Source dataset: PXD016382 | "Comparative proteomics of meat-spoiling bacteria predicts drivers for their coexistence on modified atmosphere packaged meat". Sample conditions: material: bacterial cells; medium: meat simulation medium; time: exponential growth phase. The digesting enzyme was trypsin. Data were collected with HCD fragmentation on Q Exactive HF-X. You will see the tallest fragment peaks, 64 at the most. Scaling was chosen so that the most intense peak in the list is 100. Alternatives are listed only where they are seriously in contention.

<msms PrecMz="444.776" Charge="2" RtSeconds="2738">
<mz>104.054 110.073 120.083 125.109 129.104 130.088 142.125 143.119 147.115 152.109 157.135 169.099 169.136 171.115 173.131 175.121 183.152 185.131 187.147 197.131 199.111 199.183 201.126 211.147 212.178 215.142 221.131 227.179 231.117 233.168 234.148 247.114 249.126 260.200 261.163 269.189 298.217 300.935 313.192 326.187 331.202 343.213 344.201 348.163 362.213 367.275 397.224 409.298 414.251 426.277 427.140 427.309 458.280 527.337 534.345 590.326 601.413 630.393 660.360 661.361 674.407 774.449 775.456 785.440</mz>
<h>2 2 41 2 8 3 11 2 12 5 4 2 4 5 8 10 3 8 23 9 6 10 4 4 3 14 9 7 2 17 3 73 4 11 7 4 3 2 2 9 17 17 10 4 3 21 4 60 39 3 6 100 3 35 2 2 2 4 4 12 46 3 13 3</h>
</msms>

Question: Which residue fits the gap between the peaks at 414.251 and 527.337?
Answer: Peak-to-peak difference 113.086; matches leucine or isoleucine (L/I), residue mass 113.084.

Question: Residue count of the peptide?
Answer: The peptide is 8 residues long.

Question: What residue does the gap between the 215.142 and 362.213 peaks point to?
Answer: The separation is 147.071, consistent with phenylalanine (F) at residue mass 147.068.

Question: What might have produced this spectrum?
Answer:
  LTFLAPAR, 0.99

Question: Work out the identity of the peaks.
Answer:
* 120.083 = imm. F
* 175.121 = y1
* 187.147 = a2
* 197.131 = b2-H2O
* 215.142 = b2
* 326.187 = y3-NH3
* 343.213 = y3
* 344.201 = b3-H2O
* 362.213 = b3
* 397.224 = y4-NH3
* 414.251 = y4
* 527.337 = y5
* 674.407 = y6
* 775.456 = y7

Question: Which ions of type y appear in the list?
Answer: y1, y3, y4, y5, y6 and y7.

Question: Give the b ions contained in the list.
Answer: b2 and b3.

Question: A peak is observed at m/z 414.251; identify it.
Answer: m/z 414.251 is identified as y4, representing the last 4 residues (APAR), charge 1+.

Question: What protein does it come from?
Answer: Large ribosomal subunit assembly factor BipA (typA, A0A2R8A0V0, Carnobacterium divergens), residues 443 to 450; it is shared, with other genes numbering 1.